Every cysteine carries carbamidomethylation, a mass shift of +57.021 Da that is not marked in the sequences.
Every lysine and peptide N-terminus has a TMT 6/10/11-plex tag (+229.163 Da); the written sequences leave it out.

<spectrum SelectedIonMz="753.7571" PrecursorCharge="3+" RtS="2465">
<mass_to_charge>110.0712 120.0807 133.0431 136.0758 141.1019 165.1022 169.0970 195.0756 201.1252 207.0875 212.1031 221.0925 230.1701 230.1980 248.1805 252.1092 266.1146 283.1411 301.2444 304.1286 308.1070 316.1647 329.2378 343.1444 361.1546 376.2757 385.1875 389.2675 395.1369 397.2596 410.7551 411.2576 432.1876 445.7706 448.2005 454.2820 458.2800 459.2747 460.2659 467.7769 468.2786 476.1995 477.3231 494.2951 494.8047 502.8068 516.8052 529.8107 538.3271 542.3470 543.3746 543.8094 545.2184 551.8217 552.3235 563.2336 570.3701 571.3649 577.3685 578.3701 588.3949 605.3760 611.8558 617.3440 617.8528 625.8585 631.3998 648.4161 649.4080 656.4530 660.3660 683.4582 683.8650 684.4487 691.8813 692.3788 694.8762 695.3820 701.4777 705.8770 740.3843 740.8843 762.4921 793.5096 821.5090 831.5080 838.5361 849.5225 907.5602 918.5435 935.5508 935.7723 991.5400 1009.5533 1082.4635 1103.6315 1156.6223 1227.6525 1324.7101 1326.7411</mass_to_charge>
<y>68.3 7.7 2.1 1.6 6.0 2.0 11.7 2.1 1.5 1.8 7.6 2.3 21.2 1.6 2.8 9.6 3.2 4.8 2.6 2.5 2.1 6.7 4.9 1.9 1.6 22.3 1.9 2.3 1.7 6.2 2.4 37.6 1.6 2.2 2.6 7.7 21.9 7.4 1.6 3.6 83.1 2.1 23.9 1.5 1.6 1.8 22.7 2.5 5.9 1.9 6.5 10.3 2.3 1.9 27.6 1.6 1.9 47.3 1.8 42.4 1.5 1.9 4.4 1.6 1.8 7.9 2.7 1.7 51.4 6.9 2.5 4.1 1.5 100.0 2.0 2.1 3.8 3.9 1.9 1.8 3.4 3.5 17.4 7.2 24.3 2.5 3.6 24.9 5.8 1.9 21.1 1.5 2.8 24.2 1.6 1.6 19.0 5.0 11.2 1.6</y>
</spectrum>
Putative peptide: VELLHNPAFCSLATTK, near certain
PTMs: only the fixed ones; Molecular formula: C96[13C]8H169N23[15N]2O28S; Calculated mass: 2258.2499 Da; Mass error: -0.2 ppm; Intensity explained: 88%; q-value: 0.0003; Organism: Homo sapiens; Observed mass: 2258.249 Da
Annotation: 110.0712: imm H, 120.0807: imm F, 133.0431: imm C(cam), 141.1019: internal PA-CO, 169.0970: internal PA, 201.1252: internal SL, 212.1031: internal NP, 230.1701: tag ion, 252.1092: internal HN, 283.1411: internal NPA, 301.2444: a1, 308.1070: internal FC, 316.1647: internal PAF, 329.2378: b1, 343.1444: internal CSL-H2O, 361.1546: internal CSL, 376.2757: y1, 395.1369: internal FCS, 411.2576: b5²⁺, 432.1876: internal CSLA, 458.2800: b2, 459.2747: b6-H2O²⁺, 468.2786: b6²⁺, 476.1995: internal PAFC, 477.3231: y2, 516.8052: b7²⁺, 543.3746: a3, 543.8094: b8-NH3²⁺, 552.3235: b8²⁺, 571.3649: b3, 578.3701: y3, 617.3440: b9-NH3²⁺, 625.8585: b9²⁺, 631.3998: y4-H2O, 649.4080: y4, 656.4530: a4, 684.4487: b4, 705.8770: b10²⁺, 740.3843: b11-H2O²⁺, 740.8843: b11-H2O²⁺ iso1, 762.4921: y5, 793.5096: a5, 821.5090: b5, 831.5080: y6-H2O, 849.5225: y6, 907.5602: a6, 935.5508: b6, 991.5400: y7-H2O, 1009.5533: y7, 1103.6315: b8, 1156.6223: y8, 1227.6525: y9, 1324.7101: y10

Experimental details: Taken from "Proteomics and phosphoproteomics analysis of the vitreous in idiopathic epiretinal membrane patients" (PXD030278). The origin of the sample is Homo sapiens. Conditions of this sample: material: vitreous humor. The enzyme used for digestion was trypsin. Instrument and fragmentation method: Orbitrap Exploris 480, HCD.